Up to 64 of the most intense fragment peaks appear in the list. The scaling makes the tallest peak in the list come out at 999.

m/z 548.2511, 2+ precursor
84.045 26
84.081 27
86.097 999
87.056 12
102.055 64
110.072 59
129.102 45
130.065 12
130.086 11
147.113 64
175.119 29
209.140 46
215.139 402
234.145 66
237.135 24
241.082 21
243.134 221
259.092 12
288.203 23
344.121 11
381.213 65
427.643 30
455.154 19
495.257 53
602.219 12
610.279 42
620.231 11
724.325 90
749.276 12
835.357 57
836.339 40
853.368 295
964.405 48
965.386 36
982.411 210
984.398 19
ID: IEENN(deam)NFSK (prob. 75%); or LEENN(deam)NFSK (prob. 20%)
Measured neutral mass: 1094.488 Da
Peaks accounted for, taking the likeliest candidate: 86.097 -> immonium L/I | 215.139 -> a2 | 853.368 -> y7 | 243.134 -> b2 | 982.411 -> y8 | 724.325 -> y6 | 234.145 -> y2 | 381.213 -> y3 | 147.113 -> y1 | 102.055 -> immonium E | 835.357 -> y7-H2O | 495.257 -> y4 | 964.405 -> y8-H2O | 129.102 -> y1-H2O | 610.279 -> y5 | 836.339 -> y7-NH3 | 965.386 -> y8-NH3 | 84.081 -> immonium K-NH3 | 84.045 -> immonium E-H2O | 241.082 -> internal-EE-H2O | 259.092 -> internal-EE | 87.056 -> immonium N | 130.086 -> y1-NH3 | 344.121 -> internal-NN(deam)N

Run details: Species of origin: Homo sapiens. Sample details: run type: fraction series; strain: Hep3B; material: cells; health: hepatocellular carcinoma; method: Q Exactive, data-dependent LC-MS/MS; fraction: fraction 13. Precursors were fragmented using HCD.